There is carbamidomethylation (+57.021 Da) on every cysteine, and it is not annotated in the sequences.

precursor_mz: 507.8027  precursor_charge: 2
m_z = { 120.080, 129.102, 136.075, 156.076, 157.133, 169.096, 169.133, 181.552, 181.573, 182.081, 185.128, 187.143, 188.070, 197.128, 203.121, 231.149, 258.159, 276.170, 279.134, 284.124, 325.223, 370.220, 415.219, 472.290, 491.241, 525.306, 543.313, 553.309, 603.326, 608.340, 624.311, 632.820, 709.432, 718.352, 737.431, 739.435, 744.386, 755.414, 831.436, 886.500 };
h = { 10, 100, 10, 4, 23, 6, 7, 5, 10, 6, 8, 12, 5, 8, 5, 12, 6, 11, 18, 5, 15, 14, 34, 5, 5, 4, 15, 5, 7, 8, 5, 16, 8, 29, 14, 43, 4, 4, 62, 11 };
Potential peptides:
1. KFPVKPADL | 99%
Mods: none; Elemental formula: C49H79N11O12; Monoisotopic mass: 1013.5910 Da; Explained intensity: 31%; Backbone bonds with an ion: 4 of 8; Order taken from the database: P3-V4, P6-L9
Peak annotations: {"120.080": "imm(F)", "258.159": "b_2-H2O", "276.170": "b_2", "284.124": "int(PAD)", "325.223": "int(PVK)", "370.220": "y_7^2", "415.219": "y_4", "472.290": "b_4", "525.306": "y_5-H2O", "543.313": "y_5", "608.340": "int(PVKPAD)", "739.435": "y_7", "886.500": "y_8"}

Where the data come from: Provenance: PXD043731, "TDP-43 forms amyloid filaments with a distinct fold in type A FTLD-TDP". Sample organism: Homo sapiens. The protein sample was treated with chymotrypsin for digestion. Acquisition: HCD on Orbitrap Eclipse.